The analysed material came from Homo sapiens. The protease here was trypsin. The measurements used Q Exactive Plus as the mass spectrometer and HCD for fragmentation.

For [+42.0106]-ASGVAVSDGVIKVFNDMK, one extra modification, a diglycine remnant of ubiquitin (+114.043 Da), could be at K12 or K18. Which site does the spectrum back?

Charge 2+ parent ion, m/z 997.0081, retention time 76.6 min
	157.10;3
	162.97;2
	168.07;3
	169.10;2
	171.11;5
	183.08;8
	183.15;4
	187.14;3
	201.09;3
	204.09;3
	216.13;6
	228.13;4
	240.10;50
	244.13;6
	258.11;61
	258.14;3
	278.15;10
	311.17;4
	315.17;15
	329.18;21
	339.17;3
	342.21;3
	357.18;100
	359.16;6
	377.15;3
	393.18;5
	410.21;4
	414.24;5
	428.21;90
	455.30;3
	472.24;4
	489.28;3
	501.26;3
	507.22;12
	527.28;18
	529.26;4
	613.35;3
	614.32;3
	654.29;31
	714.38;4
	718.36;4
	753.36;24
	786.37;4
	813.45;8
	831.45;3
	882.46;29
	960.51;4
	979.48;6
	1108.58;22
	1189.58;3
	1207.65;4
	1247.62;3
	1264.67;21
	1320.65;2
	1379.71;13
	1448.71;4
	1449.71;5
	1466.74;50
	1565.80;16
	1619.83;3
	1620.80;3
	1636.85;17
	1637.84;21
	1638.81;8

The assignment to K12 agrees with y2 at 278.15, y5 at 654.29 and y6 at 753.36, while the assignment to K18 does not. The position is K12, as in [+42.0106]-ASGVAVSDGVIK[+114.0429]VFNDMK.

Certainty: very strong, 99%
Fragment annotation: internal GV at 157.10, internal VA at 171.11, b2-18 at 183.08, b2 at 201.09, internal GVA at 228.13, b3-18 at 240.10, internal SGV at 244.13, b3 at 258.11, y2 at 278.15, internal SGVA at 315.17, a4 at 329.18, b4-18 at 339.17, internal K[+114.0429]V at 342.21, b4 at 357.18, internal VSDG at 359.16, internal FND at 377.15, y3 at 393.18, b5-18 at 410.21, b5 at 428.21, internal VIK[+114.0429] at 455.30, internal K[+114.0429]VF at 489.28, y4 at 507.22, b6 at 527.28, b7 at 614.32, y5 at 654.29, y6 at 753.36, b9 at 786.37, y8 at 1108.58, y9 at 1207.65, y10 at 1264.67, y11 at 1379.71, y12-18 at 1448.71, y12-17 at 1449.71, y12 at 1466.74, y13 at 1565.80, y14-17 at 1619.83, y14 at 1636.85, y14 isotope at 1637.84